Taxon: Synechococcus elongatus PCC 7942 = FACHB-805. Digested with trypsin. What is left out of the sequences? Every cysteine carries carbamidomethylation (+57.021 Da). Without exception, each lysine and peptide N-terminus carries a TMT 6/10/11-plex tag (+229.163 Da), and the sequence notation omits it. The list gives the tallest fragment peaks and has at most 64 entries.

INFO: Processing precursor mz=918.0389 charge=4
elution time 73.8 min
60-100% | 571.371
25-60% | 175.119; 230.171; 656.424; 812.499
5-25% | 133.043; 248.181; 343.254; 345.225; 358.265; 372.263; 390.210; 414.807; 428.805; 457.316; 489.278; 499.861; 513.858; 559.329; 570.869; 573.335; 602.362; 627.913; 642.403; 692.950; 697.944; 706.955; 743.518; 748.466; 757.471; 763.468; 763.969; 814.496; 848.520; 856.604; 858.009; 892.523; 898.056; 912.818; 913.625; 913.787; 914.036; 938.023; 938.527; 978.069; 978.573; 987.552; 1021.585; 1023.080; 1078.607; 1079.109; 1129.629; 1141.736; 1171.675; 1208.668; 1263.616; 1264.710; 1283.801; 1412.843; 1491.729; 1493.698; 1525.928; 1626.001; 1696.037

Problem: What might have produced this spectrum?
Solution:
1. GKVIGIDLGTTNSCVAVLEGGKPIIVTNR (confidence 0.99)

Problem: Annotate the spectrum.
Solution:
Imm-C(cam)	133.043
y1	175.119
tag ion	230.171
b3(2+)	372.263
y3	390.210
b4(2+)	428.805
b5(2+)	457.316
y4	489.278
b6(2+)	513.858
b7(2+)	571.371
y5	602.362
b8(2+)	627.913
y10(2+)	642.403
b9(2+)	656.424
b10-18(2+)	697.944
b10(2+)	706.955
b3	743.518
b11-18(2+)	748.466
b11(2+)	757.471
y12(2+)	763.468
y12(2+) iso1	763.969
y7	812.499
b12(2+)	814.496
y14(2+)	848.520
b4	856.604
b13(2+)	858.009
y15(2+)	898.056
b5	913.625
parent-17(4+)	913.787
parent-17(4+) iso1	914.036
b14(2+)	938.023
y25(3+)	938.527
y16(2+)	978.069
y16(2+) iso1	978.573
b15(2+)	987.552
y17(2+)	1021.585
b16(2+)	1023.080
y18(2+)	1078.607
y18(2+) iso1	1079.109
b7	1141.736
y22(2+)	1264.710
y10	1283.801
y11	1412.843
y12	1525.928
y14	1696.037

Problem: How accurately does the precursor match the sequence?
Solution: The expected m/z is 918.0390, making the error -0.1 ppm.

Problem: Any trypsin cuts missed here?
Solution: Missed sites: 1, after K2.

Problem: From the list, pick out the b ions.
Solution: b3, b4, b5, b6, b7, b8, b9, b10, b11, b12, b13, b14, b15 and b16.

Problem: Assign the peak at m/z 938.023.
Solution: Ion: b14(2+). m/z: 938.023. Corresponds to the first 14 residues (GKVIGIDLGTTNSC), charge 2+.